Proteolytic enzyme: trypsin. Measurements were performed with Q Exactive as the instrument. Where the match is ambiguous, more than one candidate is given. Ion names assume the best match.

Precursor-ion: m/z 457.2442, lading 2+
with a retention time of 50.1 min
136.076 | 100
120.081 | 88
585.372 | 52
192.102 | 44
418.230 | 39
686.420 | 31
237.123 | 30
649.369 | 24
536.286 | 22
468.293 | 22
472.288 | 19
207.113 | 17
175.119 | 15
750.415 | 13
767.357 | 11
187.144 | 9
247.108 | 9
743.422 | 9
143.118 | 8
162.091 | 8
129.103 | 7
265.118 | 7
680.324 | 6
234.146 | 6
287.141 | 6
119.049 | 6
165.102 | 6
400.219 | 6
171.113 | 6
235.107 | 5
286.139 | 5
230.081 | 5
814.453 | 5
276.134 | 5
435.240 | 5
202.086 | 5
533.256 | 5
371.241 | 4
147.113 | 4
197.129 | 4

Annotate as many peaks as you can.
136.08: immonium Y; 175.12: y1; 237.12: a2; 247.11: b2-H2O; 265.12: b2; 435.24: y3; 472.29: y4-CH4SO; 536.29: y4; 585.37: y5-CH4SO; 649.37: y5; 686.42: y6-CH4SO; 750.42: y6

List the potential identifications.
YTLTM(+15.99)LR
Confidence in the match: 0.99
Likely co-fragmented peptide: VAFQPPVR (2+, m/z 457.27): 171.11: b2; 371.24: y3; 468.29: y4; 743.42: y6; 814.45: y7